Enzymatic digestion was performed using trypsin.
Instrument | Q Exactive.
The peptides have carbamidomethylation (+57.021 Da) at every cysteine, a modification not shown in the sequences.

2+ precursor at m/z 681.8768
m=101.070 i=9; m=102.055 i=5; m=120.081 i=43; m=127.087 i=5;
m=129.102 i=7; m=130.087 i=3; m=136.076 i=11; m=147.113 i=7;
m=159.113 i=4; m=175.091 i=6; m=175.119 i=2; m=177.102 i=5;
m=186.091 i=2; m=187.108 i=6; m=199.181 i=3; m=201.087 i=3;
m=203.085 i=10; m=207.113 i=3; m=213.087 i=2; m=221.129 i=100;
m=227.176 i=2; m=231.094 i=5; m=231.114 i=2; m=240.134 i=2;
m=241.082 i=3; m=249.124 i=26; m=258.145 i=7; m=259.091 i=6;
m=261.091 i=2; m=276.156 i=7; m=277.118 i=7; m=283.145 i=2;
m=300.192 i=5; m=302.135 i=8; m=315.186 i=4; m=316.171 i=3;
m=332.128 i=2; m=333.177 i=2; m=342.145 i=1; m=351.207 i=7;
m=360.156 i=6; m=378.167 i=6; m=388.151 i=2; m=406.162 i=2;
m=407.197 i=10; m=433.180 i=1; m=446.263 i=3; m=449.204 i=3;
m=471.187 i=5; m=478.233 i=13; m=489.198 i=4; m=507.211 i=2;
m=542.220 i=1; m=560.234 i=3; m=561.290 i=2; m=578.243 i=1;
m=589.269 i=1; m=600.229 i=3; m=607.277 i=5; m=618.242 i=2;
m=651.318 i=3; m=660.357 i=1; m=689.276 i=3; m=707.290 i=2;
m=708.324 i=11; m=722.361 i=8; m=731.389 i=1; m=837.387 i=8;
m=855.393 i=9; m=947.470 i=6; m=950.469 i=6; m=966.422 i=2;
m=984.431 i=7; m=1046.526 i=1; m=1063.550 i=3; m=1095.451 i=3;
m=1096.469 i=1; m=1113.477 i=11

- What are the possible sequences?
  {"SVIIIDAGGTNFR": "99%"}

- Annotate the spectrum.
    120.081 imm. F
  837.387 y8
  722.361 y7
  187.108 b2
  950.469 y9
  300.192 b3
  159.113 a2
  1063.550 y10
  651.318 y6
  175.119 y1
  1046.526 y10-17
Looks chimeric with: TFEEFTEAMEK, charge 2, m/z 681.30; its peaks: y1 147.113, b2 249.124, y2 276.156, b3 378.167, y3 407.197, y4 478.233, b4 507.211, y5 607.277, y6 708.324, y7 855.393, y8 984.431, y9 1113.477